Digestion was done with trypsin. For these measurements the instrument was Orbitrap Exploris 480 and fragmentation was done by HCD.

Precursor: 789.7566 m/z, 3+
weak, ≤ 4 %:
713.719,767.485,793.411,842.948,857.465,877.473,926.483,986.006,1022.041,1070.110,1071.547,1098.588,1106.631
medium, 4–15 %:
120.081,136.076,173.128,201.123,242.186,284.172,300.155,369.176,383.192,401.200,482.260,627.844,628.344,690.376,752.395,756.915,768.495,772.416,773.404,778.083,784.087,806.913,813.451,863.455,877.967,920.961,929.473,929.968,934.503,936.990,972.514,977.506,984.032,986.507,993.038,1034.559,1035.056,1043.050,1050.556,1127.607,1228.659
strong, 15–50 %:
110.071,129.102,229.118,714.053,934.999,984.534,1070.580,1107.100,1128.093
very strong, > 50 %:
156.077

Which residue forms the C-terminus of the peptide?
H, histidine.

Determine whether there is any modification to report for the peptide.
No reportable modification.

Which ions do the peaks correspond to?
156.08 [y1 +H] | 284.17 [y2 +K] | 627.84 [y11²⁺] | 877.47 [y15²⁺] | 934.50 [y16²⁺ +N] | 984.03 [y17²⁺ +V] | 1034.56 [y18²⁺ +T] | 713.72 [y19³⁺ +A] | 229.12 [b2 +ID] | 300.16 [b3 +A] | 401.20 [b4 +T] | 984.53 [b9] | 929.47 [b17²⁺] | 986.01 [b18²⁺ +L] | 383.19 [b4-H2O] | 482.26 [b5-H2O] | 920.96 [b17-NH3²⁺] | 977.51 [b18-NH3²⁺] | 201.12 [a2] | 784.09 [parent-NH3³⁺] | 242.19 [LK internal] | 110.07 [H immonium] | 628.34 [y11²⁺ M+1] | 877.97 [y15²⁺ M+1] | 929.97 [b17²⁺ M+1] | 1035.06 [y18²⁺ M+1]

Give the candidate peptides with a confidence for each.
IDATVNELKEERDAVSSLLKH (prob. 99%)